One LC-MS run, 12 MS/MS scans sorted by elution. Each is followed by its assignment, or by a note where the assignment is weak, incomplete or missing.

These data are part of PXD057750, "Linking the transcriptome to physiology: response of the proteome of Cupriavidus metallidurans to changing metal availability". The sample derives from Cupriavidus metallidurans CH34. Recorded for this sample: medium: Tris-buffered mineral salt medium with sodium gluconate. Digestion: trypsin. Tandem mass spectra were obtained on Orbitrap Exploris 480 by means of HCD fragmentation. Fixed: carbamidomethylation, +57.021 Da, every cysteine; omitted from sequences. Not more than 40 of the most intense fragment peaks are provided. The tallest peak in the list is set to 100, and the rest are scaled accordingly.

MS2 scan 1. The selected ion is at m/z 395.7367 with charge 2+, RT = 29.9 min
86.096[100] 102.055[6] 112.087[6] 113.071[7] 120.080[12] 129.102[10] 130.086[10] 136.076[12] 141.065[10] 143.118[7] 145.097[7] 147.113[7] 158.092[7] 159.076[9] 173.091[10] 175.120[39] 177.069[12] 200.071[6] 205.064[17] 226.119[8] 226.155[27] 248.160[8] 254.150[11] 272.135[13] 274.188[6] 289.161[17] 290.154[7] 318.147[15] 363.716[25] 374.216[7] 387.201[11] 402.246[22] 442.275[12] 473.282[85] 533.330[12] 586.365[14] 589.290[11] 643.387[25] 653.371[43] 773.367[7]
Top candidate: SGIATITK
Estimated confidence: 65%
Labelled peaks: 147.11 y1+ +K, 248.16 y2+ +T, 533.33 y5+ +ATI, 129.10 y1-H2O+, 130.09 y1-NH3+, 86.10 immonium L/I
Likely also present: M[+15.9949]GIALNR, 2+, precursor 395.72. Ions: 175.12 y1+, 205.06 b2+, 289.16 y2+, 318.15 b3+, 402.25 y3+, 473.28 y4+, 586.37 y5+, 643.39 y6+

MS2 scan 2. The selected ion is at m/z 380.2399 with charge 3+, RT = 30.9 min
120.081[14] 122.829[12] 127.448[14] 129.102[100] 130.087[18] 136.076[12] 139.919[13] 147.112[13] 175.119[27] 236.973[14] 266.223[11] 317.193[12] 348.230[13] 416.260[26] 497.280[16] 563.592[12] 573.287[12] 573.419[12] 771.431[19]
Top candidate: KRPDLIVAAR
Estimated confidence: 90%
Modified residues: none
Bond coverage: 4 of 9
Labelled peaks: 175.12 y1+ +R, 317.19 y3+ +AA, 416.26 y4+ +V, 497.28 b4+

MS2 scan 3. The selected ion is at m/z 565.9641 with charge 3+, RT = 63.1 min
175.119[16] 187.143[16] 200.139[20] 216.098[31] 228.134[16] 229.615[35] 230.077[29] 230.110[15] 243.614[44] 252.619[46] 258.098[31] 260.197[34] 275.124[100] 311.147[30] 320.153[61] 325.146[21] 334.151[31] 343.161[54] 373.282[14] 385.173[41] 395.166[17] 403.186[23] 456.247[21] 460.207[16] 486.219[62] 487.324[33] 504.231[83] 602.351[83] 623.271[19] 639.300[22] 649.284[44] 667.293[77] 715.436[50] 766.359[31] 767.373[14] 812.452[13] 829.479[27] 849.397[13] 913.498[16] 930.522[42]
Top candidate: unidentified

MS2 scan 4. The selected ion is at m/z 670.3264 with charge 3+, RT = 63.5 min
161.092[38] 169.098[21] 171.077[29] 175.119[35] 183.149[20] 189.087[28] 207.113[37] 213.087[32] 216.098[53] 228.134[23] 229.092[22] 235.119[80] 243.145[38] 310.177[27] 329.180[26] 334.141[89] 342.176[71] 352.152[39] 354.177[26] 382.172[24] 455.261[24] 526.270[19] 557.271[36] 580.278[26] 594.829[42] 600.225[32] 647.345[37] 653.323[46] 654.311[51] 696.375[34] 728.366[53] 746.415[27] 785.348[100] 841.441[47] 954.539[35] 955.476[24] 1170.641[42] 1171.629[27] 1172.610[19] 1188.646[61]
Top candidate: LKPANSDDVNGLMSADAYK
Estimated confidence: 60%
Labelled peaks: 310.18 y2+ +YK, 654.31 y6+, 785.35 y7+ +M

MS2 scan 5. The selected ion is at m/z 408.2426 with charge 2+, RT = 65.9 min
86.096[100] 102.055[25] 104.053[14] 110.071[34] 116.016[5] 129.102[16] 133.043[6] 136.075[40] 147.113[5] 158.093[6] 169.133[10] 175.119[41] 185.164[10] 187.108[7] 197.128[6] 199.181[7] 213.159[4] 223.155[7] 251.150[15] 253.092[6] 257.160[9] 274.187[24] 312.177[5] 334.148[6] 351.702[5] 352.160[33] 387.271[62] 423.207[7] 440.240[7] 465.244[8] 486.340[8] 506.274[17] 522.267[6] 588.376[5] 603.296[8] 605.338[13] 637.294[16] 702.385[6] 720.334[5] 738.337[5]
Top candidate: LPVSFPR
Estimated confidence: 75%
Labelled peaks: 175.12 y1+ +R, 506.27 y4+ +SFP, 605.34 y5+ +V, 702.39 y6+ +P, 351.70 y6++, 158.09 y1-NH3+, 86.10 immonium L/I
Likely also present: DVHIGDTVIVR, 3+, precursor 408.56. Ions: 274.19 y2+, 352.16 b3+, 387.27 y3+, 465.24 b4+, 486.34 y4+, 522.27 b5+, 637.29 b6+, 738.34 b7+

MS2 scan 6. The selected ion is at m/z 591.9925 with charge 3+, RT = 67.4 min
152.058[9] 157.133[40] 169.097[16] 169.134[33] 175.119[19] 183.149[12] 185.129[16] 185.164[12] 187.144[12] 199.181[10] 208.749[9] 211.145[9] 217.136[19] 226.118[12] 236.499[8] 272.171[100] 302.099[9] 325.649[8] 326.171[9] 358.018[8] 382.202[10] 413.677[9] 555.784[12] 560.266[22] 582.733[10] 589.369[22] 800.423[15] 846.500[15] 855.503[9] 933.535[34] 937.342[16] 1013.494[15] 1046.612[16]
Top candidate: unassigned

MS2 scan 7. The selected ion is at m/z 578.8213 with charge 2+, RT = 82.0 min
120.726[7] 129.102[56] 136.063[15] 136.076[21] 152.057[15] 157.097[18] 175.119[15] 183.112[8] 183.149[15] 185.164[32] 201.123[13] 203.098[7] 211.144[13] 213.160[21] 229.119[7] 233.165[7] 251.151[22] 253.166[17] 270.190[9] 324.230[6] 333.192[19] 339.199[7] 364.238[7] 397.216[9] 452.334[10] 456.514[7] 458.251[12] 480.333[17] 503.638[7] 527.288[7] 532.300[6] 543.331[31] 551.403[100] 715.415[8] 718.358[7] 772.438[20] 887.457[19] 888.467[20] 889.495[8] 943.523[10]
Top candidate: GVIDGTAPIWK
Estimated confidence: 98%
Modified residues: none
Bond coverage: 6 of 10
Labelled peaks: 333.19 y2+ +WK, 543.33 y4+ +PI, 715.42 y6+ +TA, 772.44 y7+ +G, 887.46 y8+ +D, 157.10 b2+ +GV, 129.10 a2+, 888.47 y8+ 13C

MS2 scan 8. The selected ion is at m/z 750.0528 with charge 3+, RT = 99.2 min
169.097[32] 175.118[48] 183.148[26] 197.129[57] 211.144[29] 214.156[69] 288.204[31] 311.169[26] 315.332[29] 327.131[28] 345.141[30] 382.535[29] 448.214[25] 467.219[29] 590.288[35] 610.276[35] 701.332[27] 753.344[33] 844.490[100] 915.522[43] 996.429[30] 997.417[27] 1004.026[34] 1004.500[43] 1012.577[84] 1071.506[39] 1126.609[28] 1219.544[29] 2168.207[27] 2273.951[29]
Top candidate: QLGGQISWHDNPAGGTVLELR
Estimated confidence: 90%
Modified residues: none
Bond coverage: 6 of 20
Labelled peaks: 175.12 y1+ +R, 288.20 y2+ +L, 844.49 y8+, 915.52 y9+ +A, 1012.58 y10+ +P, 1126.61 y11+ +N, 467.22 b5-NH3+, 1219.54 b11-NH3+, 610.28 b11-NH3++, 214.16 a2+, 169.10 int(PA), 327.13 int(DNP)

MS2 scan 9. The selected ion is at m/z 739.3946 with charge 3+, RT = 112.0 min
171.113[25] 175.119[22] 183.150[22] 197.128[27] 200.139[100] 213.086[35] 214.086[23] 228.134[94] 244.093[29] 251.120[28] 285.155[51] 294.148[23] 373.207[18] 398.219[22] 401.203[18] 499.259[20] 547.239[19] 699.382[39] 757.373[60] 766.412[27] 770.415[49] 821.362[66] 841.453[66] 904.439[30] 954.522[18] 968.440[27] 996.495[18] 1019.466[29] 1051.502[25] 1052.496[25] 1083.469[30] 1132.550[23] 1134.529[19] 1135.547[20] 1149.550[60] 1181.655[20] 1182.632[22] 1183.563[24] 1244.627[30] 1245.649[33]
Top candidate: unknown

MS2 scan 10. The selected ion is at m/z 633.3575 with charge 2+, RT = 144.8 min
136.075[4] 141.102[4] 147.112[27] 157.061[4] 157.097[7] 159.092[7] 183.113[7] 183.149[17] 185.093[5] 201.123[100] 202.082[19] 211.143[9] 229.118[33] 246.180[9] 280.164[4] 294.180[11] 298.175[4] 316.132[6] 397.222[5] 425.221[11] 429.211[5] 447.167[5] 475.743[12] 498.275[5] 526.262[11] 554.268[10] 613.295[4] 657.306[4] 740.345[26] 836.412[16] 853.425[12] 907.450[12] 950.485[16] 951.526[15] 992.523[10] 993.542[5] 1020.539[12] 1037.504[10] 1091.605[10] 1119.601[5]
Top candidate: unknown
Seems to contain ions of: DLSPLWEMFK, 2+, precursor 633.32. Ions: 147.11 y1+, 229.12 b2+, 294.18 y2+, 425.22 y3+, 554.27 y4+, 740.35 y5+, 853.43 y6+, 950.49 y7+

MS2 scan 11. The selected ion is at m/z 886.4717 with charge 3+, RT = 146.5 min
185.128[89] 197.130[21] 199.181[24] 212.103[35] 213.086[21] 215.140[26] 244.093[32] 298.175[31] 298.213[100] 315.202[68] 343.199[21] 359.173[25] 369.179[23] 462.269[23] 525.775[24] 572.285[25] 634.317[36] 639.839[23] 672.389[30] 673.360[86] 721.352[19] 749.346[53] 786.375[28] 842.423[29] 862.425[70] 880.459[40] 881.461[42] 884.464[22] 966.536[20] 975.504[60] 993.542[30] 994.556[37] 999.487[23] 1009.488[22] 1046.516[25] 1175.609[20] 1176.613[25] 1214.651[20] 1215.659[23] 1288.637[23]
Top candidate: ALLIPVTPFQQNCSLLIDETTQR
Estimated confidence: 90%
Modified residues: only the fixed ones
Bond coverage: 7 of 22
Labelled peaks: 634.32 y5+, 749.35 y6+ +D, 862.43 y7+ +I, 975.50 y8+ +L, 1175.61 y10+ +SL, 185.13 b2+ +AL, 298.21 b3+ +L, 880.46 parent-H2O+++, 298.18 int(PVT), 1176.61 y10+ 13C

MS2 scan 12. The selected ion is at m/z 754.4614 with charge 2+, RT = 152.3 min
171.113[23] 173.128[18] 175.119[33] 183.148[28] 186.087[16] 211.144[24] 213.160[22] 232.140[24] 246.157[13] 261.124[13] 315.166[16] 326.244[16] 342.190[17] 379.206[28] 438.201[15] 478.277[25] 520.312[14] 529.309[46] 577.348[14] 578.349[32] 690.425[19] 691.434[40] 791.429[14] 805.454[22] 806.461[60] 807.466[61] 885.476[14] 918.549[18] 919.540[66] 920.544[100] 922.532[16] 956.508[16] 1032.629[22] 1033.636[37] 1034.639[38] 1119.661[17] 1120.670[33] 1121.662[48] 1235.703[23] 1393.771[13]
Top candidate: VLLLLALAGDPSLGR
Estimated confidence: 75%
Labelled peaks: 175.12 y1+ +R, 232.14 y2+ +G, 529.31 y5+ +PSL, 885.48 y9+, 956.51 y10+ +A, 213.16 b2+ +VL, 326.24 b3+ +L